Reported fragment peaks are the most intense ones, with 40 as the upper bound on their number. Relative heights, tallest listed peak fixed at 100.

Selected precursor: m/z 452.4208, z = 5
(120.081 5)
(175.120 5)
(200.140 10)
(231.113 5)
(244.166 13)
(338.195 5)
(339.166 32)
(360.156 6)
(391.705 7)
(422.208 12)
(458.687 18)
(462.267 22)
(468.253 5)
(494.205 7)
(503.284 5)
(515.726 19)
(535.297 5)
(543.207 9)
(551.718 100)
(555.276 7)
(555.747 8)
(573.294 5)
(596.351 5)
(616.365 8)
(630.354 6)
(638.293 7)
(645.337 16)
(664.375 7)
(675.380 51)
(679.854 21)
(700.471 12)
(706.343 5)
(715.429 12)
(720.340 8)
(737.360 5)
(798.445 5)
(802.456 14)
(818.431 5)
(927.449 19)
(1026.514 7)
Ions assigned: 244.166 y2 | 468.253 y4 | 596.351 y5 | 927.449 y8 | 1026.514 y9 | 720.340 y12²⁺ | 360.156 b3-H2O | 120.081 immonium F
Ranking:
- EFTQAEIEHFVSEDKSHPK (probable)
Molecular formula: C100H148N26O34 | Precursor error: +1.1 ppm | Explained intensity: 13%

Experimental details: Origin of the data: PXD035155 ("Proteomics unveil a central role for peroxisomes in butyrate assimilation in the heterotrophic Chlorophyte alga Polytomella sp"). Sample organism: Polytomella sp. SAG 198.80. Experimental condition: strain: SAG 198.80; material: cells; medium: HBP medium with butyrate (1 gC/L); time: exponential growth phase. The digest was prepared with trypsin. Measured on Q Exactive HF.